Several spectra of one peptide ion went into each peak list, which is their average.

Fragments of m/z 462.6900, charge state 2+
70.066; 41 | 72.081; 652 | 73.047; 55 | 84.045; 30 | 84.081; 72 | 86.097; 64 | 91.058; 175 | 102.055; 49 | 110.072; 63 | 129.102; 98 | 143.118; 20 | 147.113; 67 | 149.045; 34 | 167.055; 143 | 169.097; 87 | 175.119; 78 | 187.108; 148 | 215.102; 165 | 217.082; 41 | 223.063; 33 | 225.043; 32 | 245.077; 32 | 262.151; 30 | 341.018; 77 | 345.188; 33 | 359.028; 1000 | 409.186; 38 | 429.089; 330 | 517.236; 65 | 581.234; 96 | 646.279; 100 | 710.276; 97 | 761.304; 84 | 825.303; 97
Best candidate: VDEGDM[Oxidation]SR (secure, 99%)
Mods: oxidation on M6
Elemental formula: C34H57N11O17S
Monoisotopic mass: 923.3655 Da
Matched intensity: 42%
Bonds covered: 6 of 7
Species: Escherichia coli
Marked peaks:
70.066; 41 <unknown> | 72.081; 652 <imm V> | 73.047; 55 <unknown> | 84.045; 30 <imm E-H2O> | 84.081; 72 <unknown> | 86.097; 64 <unknown> | 91.058; 175 <unknown> | 102.055; 49 <imm E> | 110.072; 63 <unknown> | 129.102; 98 <unknown> | 143.118; 20 <unknown> | 147.113; 67 <unknown> | 149.045; 34 <unknown> | 167.055; 143 <unknown> | 169.097; 87 <unknown> | 175.119; 78 <y1+> | 187.108; 148 <a2+> | 215.102; 165 <b2+> | 217.082; 41 <unknown> | 223.063; 33 <unknown> | 225.043; 32 <unknown> | 245.077; 32 <unknown> | 262.151; 30 <y2+> | 341.018; 77 <unknown> | 345.188; 33 <y3-CH4SO+> | 359.028; 1000 <unknown> | 409.186; 38 <y3+> | 429.089; 330 <unknown> | 517.236; 65 <y5-CH4SO+> | 581.234; 96 <y5+> | 646.279; 100 <y6-CH4SO+> | 710.276; 97 <y6+> | 761.304; 84 <y7-CH4SO+> | 825.303; 97 <y7+>

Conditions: The biological source of the sample is Escherichia coli. Peptide fragmentation: HCD.